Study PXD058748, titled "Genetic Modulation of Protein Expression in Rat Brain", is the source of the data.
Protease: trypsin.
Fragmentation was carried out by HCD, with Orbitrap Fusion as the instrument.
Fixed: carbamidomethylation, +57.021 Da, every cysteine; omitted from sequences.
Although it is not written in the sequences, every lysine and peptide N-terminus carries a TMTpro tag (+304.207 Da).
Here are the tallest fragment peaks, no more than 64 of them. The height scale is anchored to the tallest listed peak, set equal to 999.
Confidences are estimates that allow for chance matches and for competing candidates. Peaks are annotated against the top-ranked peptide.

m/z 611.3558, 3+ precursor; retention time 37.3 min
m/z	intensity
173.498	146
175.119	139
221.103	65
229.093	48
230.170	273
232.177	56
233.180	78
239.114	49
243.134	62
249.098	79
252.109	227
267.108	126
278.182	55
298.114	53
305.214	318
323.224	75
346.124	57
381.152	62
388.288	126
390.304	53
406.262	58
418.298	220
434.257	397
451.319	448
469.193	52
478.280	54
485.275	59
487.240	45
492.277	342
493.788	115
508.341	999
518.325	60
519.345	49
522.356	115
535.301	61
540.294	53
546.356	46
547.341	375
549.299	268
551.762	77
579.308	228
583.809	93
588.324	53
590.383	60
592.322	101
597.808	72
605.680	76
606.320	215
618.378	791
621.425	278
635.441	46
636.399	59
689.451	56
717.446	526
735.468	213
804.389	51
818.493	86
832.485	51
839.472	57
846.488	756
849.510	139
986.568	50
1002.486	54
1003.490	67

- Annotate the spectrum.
  229.09 int. NN | 239.11 int. EH-CO | 249.10 int. EH-H2O | 252.11 int. HN | 267.11 int. EH | 305.21 tag ion | 381.15 int. EHN | 406.26 a1 | 434.26 b1 | 451.32 y1 | 485.28 y6-NH3^2 | 492.28 b6^2 | 493.79 y6^2 | 508.34 y2 | 519.35 a2 | 540.29 b7-H2O^2 | 547.34 b2 | 549.30 b7^2 | 590.38 a3 | 597.81 b8-NH3^2 | 605.68 precursor-NH3^3 | 606.32 b8^2 | 618.38 b3 | 621.43 y3 | 689.45 a4 | 717.45 b4 | 735.47 y4 | 818.49 a5 | 832.49 y5-NH3 | 846.49 b5 | 849.51 y5 | 986.57 y6

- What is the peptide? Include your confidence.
  1) EIAVEHNNLGK, probability 99%